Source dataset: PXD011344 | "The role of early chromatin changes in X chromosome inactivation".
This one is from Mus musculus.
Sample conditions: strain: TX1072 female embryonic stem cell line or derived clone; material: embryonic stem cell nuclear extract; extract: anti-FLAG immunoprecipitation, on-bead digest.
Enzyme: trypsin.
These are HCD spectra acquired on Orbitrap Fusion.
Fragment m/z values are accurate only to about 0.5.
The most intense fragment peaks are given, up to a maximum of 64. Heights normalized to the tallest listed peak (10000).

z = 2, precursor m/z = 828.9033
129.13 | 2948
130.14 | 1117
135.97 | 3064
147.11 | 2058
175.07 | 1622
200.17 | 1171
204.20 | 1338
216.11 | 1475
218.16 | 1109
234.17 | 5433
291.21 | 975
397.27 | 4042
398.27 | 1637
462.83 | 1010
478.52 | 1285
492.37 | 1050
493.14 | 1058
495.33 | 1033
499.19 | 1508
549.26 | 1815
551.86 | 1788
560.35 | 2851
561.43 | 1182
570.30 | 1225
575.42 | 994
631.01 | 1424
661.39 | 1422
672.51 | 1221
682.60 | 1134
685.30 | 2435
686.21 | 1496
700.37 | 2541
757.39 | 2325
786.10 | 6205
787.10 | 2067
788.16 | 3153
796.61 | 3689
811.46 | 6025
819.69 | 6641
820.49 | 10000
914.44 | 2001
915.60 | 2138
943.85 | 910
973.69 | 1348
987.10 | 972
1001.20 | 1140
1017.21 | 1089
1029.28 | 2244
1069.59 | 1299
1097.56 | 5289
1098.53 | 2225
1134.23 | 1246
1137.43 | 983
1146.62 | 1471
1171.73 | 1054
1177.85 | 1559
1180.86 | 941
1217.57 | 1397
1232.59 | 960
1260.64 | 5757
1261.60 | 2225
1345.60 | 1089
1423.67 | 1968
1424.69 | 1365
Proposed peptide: GGGQGEDRNLLYYSK [99%]
Molecular formula: C71H109N21O25
Calculated monoisotopic mass: 1655.7903 Da
Share of listed intensity explained: 41%
Taxon: Mus musculus
Neutral mass: 1655.792 Da
Order not fixed by the main ion series: G1-E6, D7-R8, N9-L11
Ion assignments:
y1-H2O+ 129.13
Imm-Y 135.97
y1+ 147.11
y2-H2O+ 216.11
y2+ 234.17
y3+ 397.27
b11++ 549.26
y4+ 560.35
y4+ isotope 561.43
b12++ 631.01
b8+ 757.39
prec-H2O++ 819.69
a11+ 1069.59
b11+ 1097.56
b11+ isotope 1098.53
y9+ 1171.73
a12+ 1232.59
b12+ 1260.64
b12+ isotope 1261.60
b13+ 1423.67
b13+ isotope 1424.69